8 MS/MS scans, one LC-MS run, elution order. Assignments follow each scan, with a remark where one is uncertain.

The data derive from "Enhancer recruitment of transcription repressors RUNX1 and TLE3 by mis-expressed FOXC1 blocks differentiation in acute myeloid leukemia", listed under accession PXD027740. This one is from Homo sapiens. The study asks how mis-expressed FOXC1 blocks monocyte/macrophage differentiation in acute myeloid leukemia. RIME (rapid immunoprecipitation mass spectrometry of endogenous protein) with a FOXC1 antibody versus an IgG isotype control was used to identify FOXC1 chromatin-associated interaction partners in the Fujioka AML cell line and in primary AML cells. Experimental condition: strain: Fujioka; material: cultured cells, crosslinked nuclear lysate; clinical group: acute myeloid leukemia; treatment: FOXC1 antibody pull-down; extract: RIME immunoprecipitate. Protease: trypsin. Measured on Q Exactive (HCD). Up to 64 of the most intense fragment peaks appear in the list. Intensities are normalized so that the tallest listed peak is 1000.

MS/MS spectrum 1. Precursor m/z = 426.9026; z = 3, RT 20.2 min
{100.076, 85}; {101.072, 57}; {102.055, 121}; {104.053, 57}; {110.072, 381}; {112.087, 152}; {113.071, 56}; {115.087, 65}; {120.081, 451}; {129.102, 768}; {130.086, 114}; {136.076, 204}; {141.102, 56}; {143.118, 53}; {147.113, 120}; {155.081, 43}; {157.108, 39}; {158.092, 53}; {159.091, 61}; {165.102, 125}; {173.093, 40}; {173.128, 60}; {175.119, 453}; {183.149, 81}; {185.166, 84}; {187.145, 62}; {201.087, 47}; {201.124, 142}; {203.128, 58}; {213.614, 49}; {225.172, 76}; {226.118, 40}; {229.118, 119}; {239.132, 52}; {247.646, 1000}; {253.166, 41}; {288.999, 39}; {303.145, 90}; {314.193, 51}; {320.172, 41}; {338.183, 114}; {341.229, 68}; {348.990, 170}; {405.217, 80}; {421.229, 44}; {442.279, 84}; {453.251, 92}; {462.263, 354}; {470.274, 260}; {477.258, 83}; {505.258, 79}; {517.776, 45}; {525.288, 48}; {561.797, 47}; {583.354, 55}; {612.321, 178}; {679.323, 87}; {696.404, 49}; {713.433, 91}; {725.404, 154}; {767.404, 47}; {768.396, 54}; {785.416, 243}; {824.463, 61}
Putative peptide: RLAELSDYRR
P(correct): 0.99
Alternatives: -
Elemental formula: C54H91N19O17
Calculated mass: 1277.6840 Da
Explained intensity: 42%
Source protein: RNA-binding protein 14 (RBM14, Q96PK6)
Protein positions: 607-616
Fragment ions: 247.646 is y3^2, 175.119 is y1, 470.274 is b4, 785.416 is b7, 136.076 is imm(Y), 112.087 is imm(R-17), 102.055 is imm(E), 453.251 is b4-17, 679.323 is y5-17, 442.279 is a4, 477.258 is y3-17, 405.217 is y6^2, 505.258 is y8^2, 341.229 is b3, 583.354 is b5, 768.396 is b7-17, 158.092 is y1-17, 239.132 is y3-17^2, 314.193 is y2-17, 561.797 is y9^2, 767.404 is b7-18, 421.229 is precursor-17^3, 253.166 is b2-17, 157.108 is y1-18

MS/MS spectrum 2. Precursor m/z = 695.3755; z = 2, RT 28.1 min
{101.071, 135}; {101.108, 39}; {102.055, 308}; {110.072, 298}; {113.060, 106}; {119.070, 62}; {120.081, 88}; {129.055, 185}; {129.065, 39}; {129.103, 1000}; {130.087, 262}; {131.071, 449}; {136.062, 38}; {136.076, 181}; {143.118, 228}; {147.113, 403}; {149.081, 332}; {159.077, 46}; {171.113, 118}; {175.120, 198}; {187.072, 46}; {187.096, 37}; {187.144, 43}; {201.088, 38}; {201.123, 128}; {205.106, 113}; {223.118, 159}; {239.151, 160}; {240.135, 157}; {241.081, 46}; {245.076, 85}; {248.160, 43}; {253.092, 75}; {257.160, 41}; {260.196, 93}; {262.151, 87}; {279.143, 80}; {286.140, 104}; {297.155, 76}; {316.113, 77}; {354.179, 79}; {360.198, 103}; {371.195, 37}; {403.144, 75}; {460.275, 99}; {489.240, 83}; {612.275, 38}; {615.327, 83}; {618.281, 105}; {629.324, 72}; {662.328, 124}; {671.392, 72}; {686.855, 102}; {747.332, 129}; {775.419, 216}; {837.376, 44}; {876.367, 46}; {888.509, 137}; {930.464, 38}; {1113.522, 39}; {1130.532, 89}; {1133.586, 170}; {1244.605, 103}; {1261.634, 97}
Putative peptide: KQNMILSDEAIK
P(correct): 0.99
Alternatives: -
Elemental formula: C59H104N16O20S
Calculated mass: 1388.7334 Da
Explained intensity: 49%
Source protein: Transport and Golgi organization protein 1 homolog (MIA3, Q5JRA6)
Protein positions: 1253-1264
Fragment ions: 129.103 is y1-18, 147.113 is y1, 102.055 is imm(E), 130.087 is y1-17, 775.419 is y7, 1133.586 is y10, 239.151 is b2-18, 240.135 is b2-17, 888.509 is y8, 101.071 is imm(Q), 662.328 is y6, 1244.605 is y11-17, 686.855 is precursor-17^2, 460.275 is y4, 1261.634 is y11, 260.196 is y2, 1130.532 is b10, 615.327 is b5, 354.179 is b3-17, 316.113 is internal-DEA, 403.144 is internal-SDEA, 257.160 is b2, 101.108 is a1, 1113.522 is b10-17, 930.464 is b8

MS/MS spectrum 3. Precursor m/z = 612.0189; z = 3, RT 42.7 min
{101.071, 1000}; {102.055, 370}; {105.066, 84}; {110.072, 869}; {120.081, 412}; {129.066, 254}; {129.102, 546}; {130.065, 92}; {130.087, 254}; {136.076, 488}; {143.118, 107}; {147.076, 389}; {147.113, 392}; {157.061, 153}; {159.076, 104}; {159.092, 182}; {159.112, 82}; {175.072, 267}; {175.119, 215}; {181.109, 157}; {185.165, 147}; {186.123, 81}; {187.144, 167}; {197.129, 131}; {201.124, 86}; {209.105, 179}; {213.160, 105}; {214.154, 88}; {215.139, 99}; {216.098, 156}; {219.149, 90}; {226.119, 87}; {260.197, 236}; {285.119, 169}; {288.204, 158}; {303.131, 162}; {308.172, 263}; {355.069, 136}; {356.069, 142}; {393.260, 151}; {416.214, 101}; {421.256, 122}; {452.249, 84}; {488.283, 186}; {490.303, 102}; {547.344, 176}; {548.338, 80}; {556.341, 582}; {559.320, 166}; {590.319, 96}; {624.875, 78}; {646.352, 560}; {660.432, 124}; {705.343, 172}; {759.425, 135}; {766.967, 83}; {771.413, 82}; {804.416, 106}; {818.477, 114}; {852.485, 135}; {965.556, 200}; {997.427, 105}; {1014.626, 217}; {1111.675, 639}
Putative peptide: SSQLVAHPPGTVITSVIK
P(correct): 0.99
Alternatives: -
Elemental formula: C82H140N22O25
Calculated mass: 1833.0360 Da
Explained intensity: 51%
Source protein: ETS-related transcription factor Elf-1 (ELF1, P32519)
Protein positions: 541-558
Fragment ions: 101.071 is imm(Q), 110.072 is imm(H), 1111.675 is y11, 556.341 is y11^2, 129.102 is y1-18, 147.113 is y1, 147.076 is a2, 175.072 is b2, 308.172 is internal-VAH, 130.087 is y1-17, 260.197 is y2, 1014.626 is y10, 547.344 is y5, 285.119 is b3-18, 303.131 is b3, 157.061 is b2-18, 660.432 is y6, 421.256 is internal-LVAH, 416.214 is b4, 215.139 is y4-17^2, 452.249 is internal-PPGTV, 624.875 is y12^2

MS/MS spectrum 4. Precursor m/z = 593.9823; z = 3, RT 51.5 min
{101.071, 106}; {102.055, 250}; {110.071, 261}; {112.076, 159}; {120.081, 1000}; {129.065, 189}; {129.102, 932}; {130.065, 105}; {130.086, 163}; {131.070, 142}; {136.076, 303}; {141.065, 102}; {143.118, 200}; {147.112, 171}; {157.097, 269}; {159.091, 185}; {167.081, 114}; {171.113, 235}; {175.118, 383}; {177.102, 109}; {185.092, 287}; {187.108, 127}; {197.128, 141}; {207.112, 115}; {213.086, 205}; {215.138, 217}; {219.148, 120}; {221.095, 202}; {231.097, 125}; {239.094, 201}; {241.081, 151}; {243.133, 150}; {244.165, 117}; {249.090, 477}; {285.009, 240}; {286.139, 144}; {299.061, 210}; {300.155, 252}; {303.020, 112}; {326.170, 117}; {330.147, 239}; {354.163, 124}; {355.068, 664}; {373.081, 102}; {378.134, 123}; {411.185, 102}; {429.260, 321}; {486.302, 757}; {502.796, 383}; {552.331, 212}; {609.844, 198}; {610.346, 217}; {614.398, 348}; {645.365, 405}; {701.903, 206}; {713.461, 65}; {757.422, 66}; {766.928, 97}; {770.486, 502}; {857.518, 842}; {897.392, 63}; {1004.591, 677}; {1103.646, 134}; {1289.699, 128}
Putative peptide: M[Oxidation]TELADVFSGVKPLTR
P(correct): 0.99
Alternatives: -
Elemental formula: C78H130N20O25S
Calculated mass: 1778.9237 Da
Explained intensity: 65%
Source protein: WASH complex subunit 5 (WASHC5, Q12768)
Protein positions: 450-465
Fragment ions: 120.081 is imm(F), 129.102 is internal-GV-28, 857.518 is y8, 486.302 is y4, 1004.591 is y9, 770.486 is y7, 249.090 is b2, 645.365 is y12^2, 502.796 is y9^2, 175.118 is y1, 614.398 is y5, 429.260 is y8^2, 185.092 is b2-64, 157.097 is internal-GV, 300.155 is internal-LAD, 102.055 is imm(E), 215.138 is internal-LT, 610.346 is y11^2 M+1, 552.331 is y10^2, 701.903 is y13^2, 213.086 is internal-TE-18, 221.095 is a2, 609.844 is y11^2, 243.133 is internal-EL, 286.139 is internal-ADV, 197.128 is internal-LT-18, 1103.646 is y10, 231.097 is internal-TE, 378.134 is b3, 757.422 is y14-18^2, 713.461 is y6

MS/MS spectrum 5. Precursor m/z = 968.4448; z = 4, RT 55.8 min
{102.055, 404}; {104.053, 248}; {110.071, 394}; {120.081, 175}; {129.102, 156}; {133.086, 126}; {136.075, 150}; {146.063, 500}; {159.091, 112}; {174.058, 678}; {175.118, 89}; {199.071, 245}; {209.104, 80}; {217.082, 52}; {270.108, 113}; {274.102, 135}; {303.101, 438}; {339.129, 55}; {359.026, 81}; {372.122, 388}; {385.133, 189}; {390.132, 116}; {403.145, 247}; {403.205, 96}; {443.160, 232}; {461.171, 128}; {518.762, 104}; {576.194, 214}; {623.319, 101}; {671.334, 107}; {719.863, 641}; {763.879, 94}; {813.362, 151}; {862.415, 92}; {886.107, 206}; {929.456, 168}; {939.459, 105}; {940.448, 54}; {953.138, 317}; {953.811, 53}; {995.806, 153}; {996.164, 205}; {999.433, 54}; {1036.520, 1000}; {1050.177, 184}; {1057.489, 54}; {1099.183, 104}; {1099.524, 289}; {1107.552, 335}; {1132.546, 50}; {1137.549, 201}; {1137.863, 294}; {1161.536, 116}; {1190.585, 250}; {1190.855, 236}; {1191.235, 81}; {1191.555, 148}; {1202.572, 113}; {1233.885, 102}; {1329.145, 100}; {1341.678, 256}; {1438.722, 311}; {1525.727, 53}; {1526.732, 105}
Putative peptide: [Acetyl]-MESADFYEAEPRPPMSSHLQSPPHAPSSAAFGFPR
P(correct): 0.90
Alternatives: -
Elemental formula: C172H248N46O53S2
Calculated mass: 3869.7566 Da
Explained intensity: 71%
Source protein: CCAAT/enhancer-binding protein alpha (CEBPA, P49715)
Protein positions: 1-35
Fragment ions: 1036.520 is y10, 174.058 is b1, 719.863 is y14^2, 146.063 is a1, 303.101 is b2, 102.055 is imm(E), 110.071 is imm(H), 372.122 is b3-18, 1107.552 is y11, 1438.722 is y14, 1099.524 is y30^3 M+1, 1341.678 is y13, 104.053 is imm(M), 403.145 is internal-ESAD, 199.071 is internal-ES-18, 443.160 is b4-18, 576.194 is b5, 886.107 is y25^3, 1137.549 is y31^3, 1050.177 is y29^3, 120.081 is imm(F), 995.806 is y28^3, 136.075 is imm(Y), 274.102 is internal-SAD, 461.171 is b4, 390.132 is b3, 671.334 is y13^2, 939.459 is y9, 1099.183 is y30^3, 518.762 is y10^2, 623.319 is y5, 403.205 is internal-PPHA, 175.118 is y1, 209.104 is internal-HA, 1525.727 is y15, 217.082 is internal-ES

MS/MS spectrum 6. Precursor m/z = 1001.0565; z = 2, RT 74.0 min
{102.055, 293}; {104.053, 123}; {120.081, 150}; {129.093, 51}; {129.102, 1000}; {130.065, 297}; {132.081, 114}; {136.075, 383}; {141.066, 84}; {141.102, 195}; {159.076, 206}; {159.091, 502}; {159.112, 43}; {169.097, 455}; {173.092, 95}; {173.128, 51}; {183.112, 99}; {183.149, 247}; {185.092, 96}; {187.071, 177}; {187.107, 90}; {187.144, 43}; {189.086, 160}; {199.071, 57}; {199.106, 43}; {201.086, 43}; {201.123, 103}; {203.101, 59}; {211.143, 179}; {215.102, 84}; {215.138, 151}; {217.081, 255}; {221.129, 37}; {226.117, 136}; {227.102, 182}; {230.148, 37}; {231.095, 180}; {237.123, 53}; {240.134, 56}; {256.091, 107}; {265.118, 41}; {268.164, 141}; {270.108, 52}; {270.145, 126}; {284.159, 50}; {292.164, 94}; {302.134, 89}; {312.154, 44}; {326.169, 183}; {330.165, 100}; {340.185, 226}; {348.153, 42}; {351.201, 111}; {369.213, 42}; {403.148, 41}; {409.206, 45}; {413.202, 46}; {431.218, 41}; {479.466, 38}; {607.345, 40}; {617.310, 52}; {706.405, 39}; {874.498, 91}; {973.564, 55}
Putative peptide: none found

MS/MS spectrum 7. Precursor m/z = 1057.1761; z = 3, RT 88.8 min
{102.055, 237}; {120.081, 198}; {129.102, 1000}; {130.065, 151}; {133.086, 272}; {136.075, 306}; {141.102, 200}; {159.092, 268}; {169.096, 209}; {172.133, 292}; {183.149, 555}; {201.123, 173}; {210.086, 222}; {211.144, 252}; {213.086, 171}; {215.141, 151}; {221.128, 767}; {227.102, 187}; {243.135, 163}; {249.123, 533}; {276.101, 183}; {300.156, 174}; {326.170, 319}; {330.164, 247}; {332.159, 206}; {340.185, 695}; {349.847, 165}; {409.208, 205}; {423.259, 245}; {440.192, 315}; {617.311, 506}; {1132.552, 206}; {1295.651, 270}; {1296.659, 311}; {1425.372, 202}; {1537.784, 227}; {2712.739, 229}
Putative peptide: no peptide assigned

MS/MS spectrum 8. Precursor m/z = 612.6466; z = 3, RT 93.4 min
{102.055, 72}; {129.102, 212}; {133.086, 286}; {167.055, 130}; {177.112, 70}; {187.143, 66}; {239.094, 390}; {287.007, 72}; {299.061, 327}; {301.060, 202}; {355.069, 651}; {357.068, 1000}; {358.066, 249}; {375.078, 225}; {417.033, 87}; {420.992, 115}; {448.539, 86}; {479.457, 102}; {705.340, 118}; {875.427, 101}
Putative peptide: none found